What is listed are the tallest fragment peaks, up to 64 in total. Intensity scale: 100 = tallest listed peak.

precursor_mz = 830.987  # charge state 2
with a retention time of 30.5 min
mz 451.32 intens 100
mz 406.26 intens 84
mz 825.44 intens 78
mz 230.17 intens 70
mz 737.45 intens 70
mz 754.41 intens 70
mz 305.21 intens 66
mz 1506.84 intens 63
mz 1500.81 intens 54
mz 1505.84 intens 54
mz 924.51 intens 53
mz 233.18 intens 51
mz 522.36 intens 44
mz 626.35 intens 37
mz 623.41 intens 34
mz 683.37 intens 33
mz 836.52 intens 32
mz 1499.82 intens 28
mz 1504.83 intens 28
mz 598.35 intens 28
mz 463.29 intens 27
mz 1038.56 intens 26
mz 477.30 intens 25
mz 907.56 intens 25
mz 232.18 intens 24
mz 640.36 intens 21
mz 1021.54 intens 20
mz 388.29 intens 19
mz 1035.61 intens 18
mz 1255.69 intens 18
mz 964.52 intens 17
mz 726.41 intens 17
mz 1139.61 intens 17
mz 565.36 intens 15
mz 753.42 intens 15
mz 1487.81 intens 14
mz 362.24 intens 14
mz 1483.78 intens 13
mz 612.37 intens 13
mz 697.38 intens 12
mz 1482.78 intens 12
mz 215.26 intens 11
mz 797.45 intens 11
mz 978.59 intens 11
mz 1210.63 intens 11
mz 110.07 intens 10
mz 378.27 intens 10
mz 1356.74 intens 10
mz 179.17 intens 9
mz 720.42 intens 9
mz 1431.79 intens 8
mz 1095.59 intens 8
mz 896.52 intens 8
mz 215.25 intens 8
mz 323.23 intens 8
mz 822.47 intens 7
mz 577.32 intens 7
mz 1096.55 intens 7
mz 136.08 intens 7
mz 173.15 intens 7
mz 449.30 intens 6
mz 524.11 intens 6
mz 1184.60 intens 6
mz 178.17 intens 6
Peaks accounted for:
| m/z | ion |
|---|---|
| 451.32 | y(1) +K(tmtpro) |
| 522.36 | y(2) +A |
| 623.41 | y(3) +T |
| 737.45 | y(4) +N |
| 836.52 | y(5) +V |
| 907.56 | y(6) +A |
| 978.59 | y(7) +A |
| 1035.61 | y(8) +G |
| 1255.69 | y(10) +GY |
| 406.26 | b(1) +(tmtpro)-T |
| 463.29 | b(2) +G |
| 626.35 | b(3) +Y |
| 683.37 | b(4) +G |
| 754.41 | b(5) +A |
| 825.44 | b(6) +A |
| 924.51 | b(7) +V |
| 1038.56 | b(8) +N |
| 1139.61 | b(9) +T |
| 720.42 | y(4)-NH3 |
| 378.27 | a(1) |
| 598.35 | a(3) |
| 726.41 | a(5) |
| 797.45 | a(6) |
| 896.52 | a(7) |
| 822.47 | p-NH3(2+) |
| 136.08 | Y immonium |
| 305.21 | intact tag |
Putative peptide: (tmtpro)-TGYGAAVNTAK(tmtpro)
Chance of being right: 0.90
Modifications: a TMTpro tag on the N-terminus and a TMTpro tag on K11
Molecular formula: C61[13C]14H123N15[15N]4O22
Share of listed intensity explained: 57%
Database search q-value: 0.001
Residues the ladder does not order: none

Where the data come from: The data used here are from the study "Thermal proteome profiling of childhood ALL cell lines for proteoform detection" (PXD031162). Sample source (organism): Homo sapiens. Recorded for this sample: material: cells; health: childhood B cell precursor acute lymphoblastic leukemia; extract: soluble protein after heat treatment; fraction: 56. The enzyme used for digestion was trypsin. Mass spectrometer Q Exactive HF, fragmentation HCD.